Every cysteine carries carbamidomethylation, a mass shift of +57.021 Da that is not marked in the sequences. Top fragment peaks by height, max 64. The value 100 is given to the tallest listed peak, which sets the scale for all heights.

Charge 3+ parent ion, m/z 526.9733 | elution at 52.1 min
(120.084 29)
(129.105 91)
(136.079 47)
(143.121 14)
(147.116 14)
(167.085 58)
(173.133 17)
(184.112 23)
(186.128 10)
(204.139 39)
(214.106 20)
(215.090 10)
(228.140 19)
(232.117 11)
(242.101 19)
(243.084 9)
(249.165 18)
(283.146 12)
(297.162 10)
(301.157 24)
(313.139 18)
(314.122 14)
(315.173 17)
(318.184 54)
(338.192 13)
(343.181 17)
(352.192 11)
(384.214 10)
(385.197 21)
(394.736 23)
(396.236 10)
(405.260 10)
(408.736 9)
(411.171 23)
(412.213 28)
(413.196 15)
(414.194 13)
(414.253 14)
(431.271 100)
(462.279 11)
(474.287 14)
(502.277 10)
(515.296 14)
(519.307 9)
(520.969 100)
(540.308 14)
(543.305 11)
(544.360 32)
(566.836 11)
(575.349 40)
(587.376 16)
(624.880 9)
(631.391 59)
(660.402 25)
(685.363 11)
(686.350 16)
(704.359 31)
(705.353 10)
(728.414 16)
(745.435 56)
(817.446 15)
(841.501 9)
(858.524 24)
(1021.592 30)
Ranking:
#1 MAVKKYLNSILNGK, low, 60%
#2 none of these, low, 40%
Annotation: 502.28 [y9-H2O++], 408.74 [b7-H2O++], 520.97 [precursor-H2O+++]

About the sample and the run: Sample origin: Homo sapiens. The fragments were produced by HCD.